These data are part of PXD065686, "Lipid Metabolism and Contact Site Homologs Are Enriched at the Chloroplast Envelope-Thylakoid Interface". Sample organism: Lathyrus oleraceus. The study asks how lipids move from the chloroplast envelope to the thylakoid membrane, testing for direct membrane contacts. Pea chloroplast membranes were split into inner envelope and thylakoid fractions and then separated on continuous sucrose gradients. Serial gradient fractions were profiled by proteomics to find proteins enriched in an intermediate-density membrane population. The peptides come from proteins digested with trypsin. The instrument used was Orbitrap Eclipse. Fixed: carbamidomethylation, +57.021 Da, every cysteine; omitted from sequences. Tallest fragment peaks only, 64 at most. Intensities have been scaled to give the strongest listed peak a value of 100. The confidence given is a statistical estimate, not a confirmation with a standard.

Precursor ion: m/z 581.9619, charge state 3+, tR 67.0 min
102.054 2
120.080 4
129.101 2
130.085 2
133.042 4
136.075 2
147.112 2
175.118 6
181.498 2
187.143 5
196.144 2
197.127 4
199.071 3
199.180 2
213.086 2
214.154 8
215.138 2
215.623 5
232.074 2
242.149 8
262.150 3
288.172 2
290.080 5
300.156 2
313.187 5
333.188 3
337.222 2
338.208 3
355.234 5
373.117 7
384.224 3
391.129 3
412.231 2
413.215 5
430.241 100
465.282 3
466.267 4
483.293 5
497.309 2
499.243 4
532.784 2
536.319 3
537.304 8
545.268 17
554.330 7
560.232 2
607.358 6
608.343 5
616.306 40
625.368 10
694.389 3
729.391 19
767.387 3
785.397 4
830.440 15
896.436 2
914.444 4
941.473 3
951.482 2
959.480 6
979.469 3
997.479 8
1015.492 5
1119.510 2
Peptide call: QILQAACETLADPASR [near certain]
Modified residues: only the fixed ones
Chemical formula: C72H122N22O26S
Bond coverage: 14 of 15
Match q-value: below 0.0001
Protein's organism: Pisum sativum
Measured neutral mass: 1742.864 Da
What each peak is:
| m/z | ion |
|---|---|
| 430.241 | y4 |
| 616.306 | y6 |
| 729.391 | y7 |
| 545.268 | y5 |
| 830.440 | y8 |
| 625.368 | b6 |
| 242.149 | b2 |
| 997.479 | b9-H2O |
| 537.304 | b5-NH3 |
| 214.154 | a2 |
| 373.117 | int CET-H2O |
| 554.330 | b5 |
| 959.480 | y9 |
| 175.118 | y1 |
| 607.358 | b6-H2O |
| 290.080 | int CE |
| 215.623 | y4++ |
| 187.143 | int TL-CO |
| 608.343 | b6-NH3 |
| 313.187 | int LQA |
| 1015.492 | b9 |
| 483.293 | b4 |
| 355.234 | b3 |
| 413.215 | y4-NH3 |
| 133.042 | imm(C(cam)) |
| 785.397 | b7 |
| 197.127 | int TL-H2O |
| 466.267 | b4-NH3 |
| 914.444 | b8 |
| 262.150 | y2 |
| 465.282 | b4-H2O |
| 536.319 | b5-H2O |
| 333.188 | y3 |
| 391.129 | int CET |
| 941.473 | y9-H2O |
| 338.208 | b3-NH3 |
| 767.387 | b7-H2O |
| 384.224 | int LQAA |
| 412.231 | y4-H2O |
| 102.054 | imm(E) |
| 215.138 | int TL |
| 213.086 | int DP |
| 896.436 | b8-H2O |
| 337.222 | b3-H2O |
| 232.074 | int AC |
| 1119.510 | y10 |
| 300.156 | int LAD |